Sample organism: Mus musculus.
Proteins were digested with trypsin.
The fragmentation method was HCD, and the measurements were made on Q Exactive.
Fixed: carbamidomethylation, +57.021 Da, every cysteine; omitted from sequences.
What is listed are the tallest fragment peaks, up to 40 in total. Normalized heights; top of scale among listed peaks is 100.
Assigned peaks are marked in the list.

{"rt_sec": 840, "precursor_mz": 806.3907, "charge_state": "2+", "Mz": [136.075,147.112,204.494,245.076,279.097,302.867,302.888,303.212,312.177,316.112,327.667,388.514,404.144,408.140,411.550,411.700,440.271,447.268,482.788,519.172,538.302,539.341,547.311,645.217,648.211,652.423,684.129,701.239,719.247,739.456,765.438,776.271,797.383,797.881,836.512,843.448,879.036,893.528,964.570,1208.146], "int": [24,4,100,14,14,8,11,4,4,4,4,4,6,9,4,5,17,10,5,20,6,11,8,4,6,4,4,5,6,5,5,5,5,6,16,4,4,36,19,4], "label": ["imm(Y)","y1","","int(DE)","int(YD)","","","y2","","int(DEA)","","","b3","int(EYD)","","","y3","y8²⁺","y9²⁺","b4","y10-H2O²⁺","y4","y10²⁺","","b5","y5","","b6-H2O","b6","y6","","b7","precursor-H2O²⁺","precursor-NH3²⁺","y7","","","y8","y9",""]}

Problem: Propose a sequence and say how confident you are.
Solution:
- (-17.03)-QEYDEAGPSIVHRK: 99%

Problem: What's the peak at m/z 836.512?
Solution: m/z 836.512 is y7: the last 7 residues (PSIVHRK), charge 1+.